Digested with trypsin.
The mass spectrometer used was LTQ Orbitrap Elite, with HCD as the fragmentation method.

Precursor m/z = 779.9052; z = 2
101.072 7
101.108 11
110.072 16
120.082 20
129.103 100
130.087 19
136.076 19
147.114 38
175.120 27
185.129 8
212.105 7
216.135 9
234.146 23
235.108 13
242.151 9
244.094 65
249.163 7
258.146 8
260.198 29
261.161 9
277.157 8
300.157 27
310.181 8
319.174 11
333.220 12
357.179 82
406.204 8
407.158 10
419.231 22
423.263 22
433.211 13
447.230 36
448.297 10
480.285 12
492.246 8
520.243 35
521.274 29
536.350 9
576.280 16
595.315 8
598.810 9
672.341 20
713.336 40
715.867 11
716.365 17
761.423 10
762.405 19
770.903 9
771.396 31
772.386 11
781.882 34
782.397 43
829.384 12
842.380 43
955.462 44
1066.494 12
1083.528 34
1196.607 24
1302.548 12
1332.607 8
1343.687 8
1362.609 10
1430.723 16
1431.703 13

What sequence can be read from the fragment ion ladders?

The precursor has m/z 779.9052 and charge 2+, which gives a neutral mass of 1557.796 Da.

y-ion series, C-terminus onward, starting at 19.018 (water plus a proton):
y1 175.120: +156.102 = R
y3 319.174: +144.054 = a gap that fits G + S (order open)
y4 447.230: +128.056 = Q
y5 576.280: +129.050 = E
y6 713.336: +137.056 = H
y7 842.380: +129.044 = E
y8 955.462: +113.082 = L/I
y9 1083.528: +128.066 = Q
y10 1196.607: +113.079 = L/I
y11 1343.687: +147.080 = F
y12 1430.723: +87.036 = S
Taking the last y ion from MH+ leaves 128.08 = K

That gives KSFLQLEHEQ<144.054>R; these steps do not settle the rest. I and L are not distinguished.

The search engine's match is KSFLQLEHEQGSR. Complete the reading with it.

144.054 Da is GS, whose residues add up to 144.053.
Its calculated mass is 1557.790 Da, and the precursor gives 1557.796.

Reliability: high, 99%
Peaks accounted for: 101.07 -> immonium Q | 101.11 -> a1 | 110.07 -> immonium H | 120.08 -> immonium F | 175.12 -> y1 | 216.14 -> b2 | 319.17 -> y3 | 357.18 -> y6++ | 447.23 -> y4 | 576.28 -> y5 | 598.81 -> y10++ | 672.34 -> y11++ | 713.34 -> y6 | 715.87 -> y12++ | 716.37 -> y12++ iso1 | 770.90 -> parent-H2O++ | 771.40 -> parent-NH3++ | 842.38 -> y7 | 955.46 -> y8 | 1066.49 -> y9-NH3 | 1083.53 -> y9 | 1196.61 -> y10 | 1343.69 -> y11 | 1430.72 -> y12